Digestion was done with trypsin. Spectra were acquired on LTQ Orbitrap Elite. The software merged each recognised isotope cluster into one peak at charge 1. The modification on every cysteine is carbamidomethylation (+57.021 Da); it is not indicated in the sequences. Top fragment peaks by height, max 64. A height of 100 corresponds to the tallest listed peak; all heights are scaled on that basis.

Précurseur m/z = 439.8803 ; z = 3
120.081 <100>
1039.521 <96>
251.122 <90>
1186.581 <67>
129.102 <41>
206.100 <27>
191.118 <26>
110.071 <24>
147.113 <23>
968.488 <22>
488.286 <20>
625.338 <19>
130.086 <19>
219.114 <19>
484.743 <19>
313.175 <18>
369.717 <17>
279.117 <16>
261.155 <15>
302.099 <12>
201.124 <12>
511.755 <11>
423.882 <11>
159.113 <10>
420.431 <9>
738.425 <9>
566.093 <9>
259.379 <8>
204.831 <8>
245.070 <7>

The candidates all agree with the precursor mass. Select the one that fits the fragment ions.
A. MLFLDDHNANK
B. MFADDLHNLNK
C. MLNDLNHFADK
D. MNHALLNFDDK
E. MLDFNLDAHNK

Option B.

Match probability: 99%
Identified fragments:
110.071  Imm-H
120.081  Imm-F
129.102  y1-18
130.086  y1-17
147.113  y1
191.118  int(FA-28)
219.114  int(FA)
251.122  a2
261.155  y2
279.117  b2
302.099  int(ADD)
313.175  y5^2+
369.717  y6^2+
484.743  y8^2+
488.286  y4
511.755  y9-17^2+
625.338  y5
738.425  y6
968.488  y8
1039.521  y9
1186.581  y10